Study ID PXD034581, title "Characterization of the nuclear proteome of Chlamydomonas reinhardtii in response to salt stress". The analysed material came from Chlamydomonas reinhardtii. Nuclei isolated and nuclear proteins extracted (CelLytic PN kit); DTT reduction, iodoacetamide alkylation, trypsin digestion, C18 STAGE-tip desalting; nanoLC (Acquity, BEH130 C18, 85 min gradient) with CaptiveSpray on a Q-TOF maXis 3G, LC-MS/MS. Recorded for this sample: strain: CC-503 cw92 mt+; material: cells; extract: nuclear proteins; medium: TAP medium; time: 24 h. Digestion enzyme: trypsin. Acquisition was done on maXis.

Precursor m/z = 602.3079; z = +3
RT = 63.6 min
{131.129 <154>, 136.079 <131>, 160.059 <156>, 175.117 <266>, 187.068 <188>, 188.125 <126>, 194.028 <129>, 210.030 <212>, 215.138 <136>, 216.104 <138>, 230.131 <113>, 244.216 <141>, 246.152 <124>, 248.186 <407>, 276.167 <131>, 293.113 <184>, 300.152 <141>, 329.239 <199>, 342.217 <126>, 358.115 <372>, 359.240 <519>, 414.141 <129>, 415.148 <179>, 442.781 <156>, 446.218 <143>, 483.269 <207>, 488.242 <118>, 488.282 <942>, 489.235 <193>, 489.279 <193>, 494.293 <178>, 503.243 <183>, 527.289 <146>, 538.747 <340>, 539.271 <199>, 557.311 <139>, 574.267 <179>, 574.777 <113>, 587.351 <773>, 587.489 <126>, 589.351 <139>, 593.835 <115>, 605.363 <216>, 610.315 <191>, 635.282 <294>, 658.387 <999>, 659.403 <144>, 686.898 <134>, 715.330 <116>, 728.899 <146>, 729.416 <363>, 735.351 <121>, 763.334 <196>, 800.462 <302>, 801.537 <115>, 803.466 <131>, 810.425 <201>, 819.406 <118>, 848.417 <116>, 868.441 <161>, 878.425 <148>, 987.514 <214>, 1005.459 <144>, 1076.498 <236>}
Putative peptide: ADYERQLEAAAVELAR
Assignment confidence: 99%
Molecular formula: C77H125N23O27
Calculated mass: 1803.9115 Da
Precursor mass error: -5.3 ppm
Intensity explained: 49%
Source protein: CBM20 domain-containing protein (CHLRE_12g492750v5, A0A2K3D1W5)
Organism: Chlamydomonas reinhardtii
Explained peaks: {"Y immonium": 136.079, "y1": 175.117, "b2": 187.068, "y2": 246.152, "int(YE)": 293.113, "y3-NH3": 342.217, "y3": 359.240, "y4": 488.282, "b8++": 503.243, "int(ERQL)": 527.289, "b9++": 538.747, "b10++": 574.267, "y5": 587.351, "b5": 635.282, "y6": 658.387, "b13-NH3++": 715.330, "y7": 729.416, "b6": 763.334, "y8": 800.462, "b8": 1005.459, "b9": 1076.498}